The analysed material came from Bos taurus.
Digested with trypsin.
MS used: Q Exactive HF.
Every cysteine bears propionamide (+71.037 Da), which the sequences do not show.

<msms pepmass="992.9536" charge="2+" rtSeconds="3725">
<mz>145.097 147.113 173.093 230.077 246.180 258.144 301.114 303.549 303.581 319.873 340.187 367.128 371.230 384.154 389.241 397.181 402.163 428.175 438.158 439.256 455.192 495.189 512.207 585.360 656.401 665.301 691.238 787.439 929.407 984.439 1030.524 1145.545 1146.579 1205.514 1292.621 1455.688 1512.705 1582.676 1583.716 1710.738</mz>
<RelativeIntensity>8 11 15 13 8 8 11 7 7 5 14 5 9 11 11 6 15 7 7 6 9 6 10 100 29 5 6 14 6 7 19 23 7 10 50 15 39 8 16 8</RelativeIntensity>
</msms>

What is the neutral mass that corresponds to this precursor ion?
1983.893 Da. Working: subtract the proton mass 1.00728 from the m/z, then multiply by 2.

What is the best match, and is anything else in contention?
TANDAGYFDNEMAPVE[Methyl]VK
Reliability: fairly high

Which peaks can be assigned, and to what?
a(2)+ (145.097), y(1)+ (147.113), b(2)+ (173.093), internal ND (230.077), y(2)+ (246.180), internal AND (301.114), internal PVE[Methyl] (340.187), y(3)-H2O+ (371.230), b(4)-H2O+ (384.154), y(3)+ (389.241), b(4)+ (402.163), internal PVE[Methyl]V (439.256), b(5)-H2O+ (455.192), b(6)-H2O+ (512.207), y(5)+ (585.360), y(6)+ (656.401), y(7)+ (787.439), p-NH3++ (984.439), y(9)+ (1030.524), y(10)+ (1145.545), y(11)+ (1292.621), y(12)+ (1455.688), y(13)+ (1512.705)

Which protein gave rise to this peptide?
3-ketoacyl-CoA thiolase, mitochondrial (ACAA2, Q3T0R7), residues 192 to 209.

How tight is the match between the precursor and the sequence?
Theoretical m/z 992.9515; mass error +2.1 ppm.